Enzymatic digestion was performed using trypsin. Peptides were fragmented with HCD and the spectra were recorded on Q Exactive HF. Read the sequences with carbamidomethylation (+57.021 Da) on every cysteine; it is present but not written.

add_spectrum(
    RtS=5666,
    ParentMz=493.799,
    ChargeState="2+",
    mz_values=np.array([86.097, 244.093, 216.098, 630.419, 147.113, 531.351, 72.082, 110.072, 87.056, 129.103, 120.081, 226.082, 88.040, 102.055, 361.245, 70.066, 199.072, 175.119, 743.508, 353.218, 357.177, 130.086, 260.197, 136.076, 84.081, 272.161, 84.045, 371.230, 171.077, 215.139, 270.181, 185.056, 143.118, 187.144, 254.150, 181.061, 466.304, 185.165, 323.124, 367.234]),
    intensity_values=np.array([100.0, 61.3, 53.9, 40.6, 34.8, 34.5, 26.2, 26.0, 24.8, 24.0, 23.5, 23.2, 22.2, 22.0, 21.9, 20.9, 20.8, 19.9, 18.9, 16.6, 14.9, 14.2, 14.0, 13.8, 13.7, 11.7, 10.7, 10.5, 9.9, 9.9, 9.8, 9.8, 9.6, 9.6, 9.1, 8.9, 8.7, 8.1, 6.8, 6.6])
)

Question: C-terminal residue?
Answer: Lysine, i.e. K.

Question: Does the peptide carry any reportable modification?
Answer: None.

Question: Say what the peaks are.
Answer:
- 147.113: y1
- 260.197: y2
- 361.245: y3
- 531.351: y5
- 630.419: y6
- 743.508: y7
- 244.093: b2
- 357.177: b3
- 129.103: y1-H2O
- 130.086: y1-NH3
- 226.082: b2-H2O
- 87.056: a1
- 216.098: a2
- 187.144: IT-CO internal
- 215.139: IT internal
- 254.150: GIT-H2O internal
- 270.181: IVG internal
- 272.161: GIT internal
- 371.230: VGIT internal
- 72.082: imm V
- 84.045: imm E-H2O
- 84.081: imm K-NH3
- 86.097: imm L/I
- 102.055: imm E

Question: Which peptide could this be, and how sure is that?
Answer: NEIVGITIK, probability 99%

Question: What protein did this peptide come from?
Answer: 3-ketoacyl-CoA thiolase, mitochondrial (acaa-2, O45552, Caenorhabditis elegans), residues 200 to 208.

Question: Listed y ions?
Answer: y1, y2, y3, y5, y6 and y7.

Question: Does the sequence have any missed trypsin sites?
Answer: No missed sites.

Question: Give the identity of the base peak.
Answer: Identity of m/z 86.097: imm L/I - the immonium ion of leucine or isoleucine.